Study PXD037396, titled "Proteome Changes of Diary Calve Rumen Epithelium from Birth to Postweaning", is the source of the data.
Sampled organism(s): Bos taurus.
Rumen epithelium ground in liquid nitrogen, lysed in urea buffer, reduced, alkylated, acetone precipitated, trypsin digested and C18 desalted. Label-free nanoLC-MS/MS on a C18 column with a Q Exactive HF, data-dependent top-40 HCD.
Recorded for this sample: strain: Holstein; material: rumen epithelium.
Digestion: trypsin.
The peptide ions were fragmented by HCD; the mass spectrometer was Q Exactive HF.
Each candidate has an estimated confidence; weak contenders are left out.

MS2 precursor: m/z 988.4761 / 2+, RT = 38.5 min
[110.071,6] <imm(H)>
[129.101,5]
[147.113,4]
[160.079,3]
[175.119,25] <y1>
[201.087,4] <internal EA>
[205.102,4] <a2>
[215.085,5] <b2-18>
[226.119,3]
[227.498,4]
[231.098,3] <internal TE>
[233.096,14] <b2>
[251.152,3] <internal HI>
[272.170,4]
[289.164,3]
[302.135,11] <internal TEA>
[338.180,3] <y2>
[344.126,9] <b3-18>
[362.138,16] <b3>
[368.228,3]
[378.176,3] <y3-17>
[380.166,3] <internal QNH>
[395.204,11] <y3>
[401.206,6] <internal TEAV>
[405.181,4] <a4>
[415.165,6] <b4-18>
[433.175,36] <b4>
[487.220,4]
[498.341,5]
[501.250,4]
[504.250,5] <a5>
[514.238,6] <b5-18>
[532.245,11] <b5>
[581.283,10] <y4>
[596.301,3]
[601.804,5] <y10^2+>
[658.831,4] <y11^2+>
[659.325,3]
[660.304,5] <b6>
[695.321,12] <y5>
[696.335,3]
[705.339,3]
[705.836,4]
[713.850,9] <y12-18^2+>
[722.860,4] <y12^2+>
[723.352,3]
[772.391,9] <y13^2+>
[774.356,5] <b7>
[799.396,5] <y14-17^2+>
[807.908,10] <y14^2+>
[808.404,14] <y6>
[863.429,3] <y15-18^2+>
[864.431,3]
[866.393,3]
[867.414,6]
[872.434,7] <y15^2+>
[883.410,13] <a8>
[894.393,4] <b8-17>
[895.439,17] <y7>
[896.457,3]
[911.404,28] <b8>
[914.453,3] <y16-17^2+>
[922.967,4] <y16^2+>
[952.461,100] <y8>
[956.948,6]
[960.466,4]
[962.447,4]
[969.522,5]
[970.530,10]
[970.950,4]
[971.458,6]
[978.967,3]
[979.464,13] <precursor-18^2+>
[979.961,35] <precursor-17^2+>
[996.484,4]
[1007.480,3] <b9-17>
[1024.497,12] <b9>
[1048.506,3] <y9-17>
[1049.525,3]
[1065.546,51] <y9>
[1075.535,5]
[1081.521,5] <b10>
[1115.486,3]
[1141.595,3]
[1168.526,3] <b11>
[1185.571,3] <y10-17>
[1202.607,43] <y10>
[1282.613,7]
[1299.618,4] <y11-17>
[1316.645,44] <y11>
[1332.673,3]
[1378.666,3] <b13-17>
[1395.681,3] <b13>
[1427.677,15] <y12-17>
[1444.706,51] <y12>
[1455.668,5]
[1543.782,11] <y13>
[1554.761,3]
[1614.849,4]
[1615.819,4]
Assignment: MTEAVQNHIGSLNWGYR
Match probability: 99%
Next best: none
Monoisotopic mass: 1974.9370 Da
Mass error: +0.3 ppm
Matched intensity: 82%
Backbone bonds with an ion: 16 of 16
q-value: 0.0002
Species: Bos taurus
Observed mass: 1974.938 Da
Order not fixed by the main ion series: none